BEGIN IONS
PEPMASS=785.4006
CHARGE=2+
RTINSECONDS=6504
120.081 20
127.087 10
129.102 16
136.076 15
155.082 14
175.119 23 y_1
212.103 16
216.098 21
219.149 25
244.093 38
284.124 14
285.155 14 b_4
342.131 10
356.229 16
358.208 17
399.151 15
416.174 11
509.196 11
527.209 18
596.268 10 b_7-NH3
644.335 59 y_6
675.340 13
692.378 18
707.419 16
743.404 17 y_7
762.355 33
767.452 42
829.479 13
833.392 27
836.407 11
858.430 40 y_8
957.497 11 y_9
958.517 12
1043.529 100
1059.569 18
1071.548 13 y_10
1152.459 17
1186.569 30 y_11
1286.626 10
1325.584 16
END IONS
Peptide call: AGVGVDNVDVPAATQ(deam)R (confidence 95%)
PTMs: deamidation on Q15 | Formula: C65H108N20O25 | Theoretical neutral mass: 1568.7794 Da | Mass error: +4.6 ppm | Explained intensity: 26% | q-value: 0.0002

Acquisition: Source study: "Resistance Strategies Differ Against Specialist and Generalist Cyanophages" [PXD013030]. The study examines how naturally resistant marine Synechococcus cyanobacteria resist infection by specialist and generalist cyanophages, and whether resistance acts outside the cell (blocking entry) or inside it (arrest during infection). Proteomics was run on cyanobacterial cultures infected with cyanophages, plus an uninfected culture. Sample details: organism: Synechococcus; treatment: cyanophage infection. Enzymatic digestion was performed using trypsin. Recorded with HCD fragmentation (instrument: Q Exactive).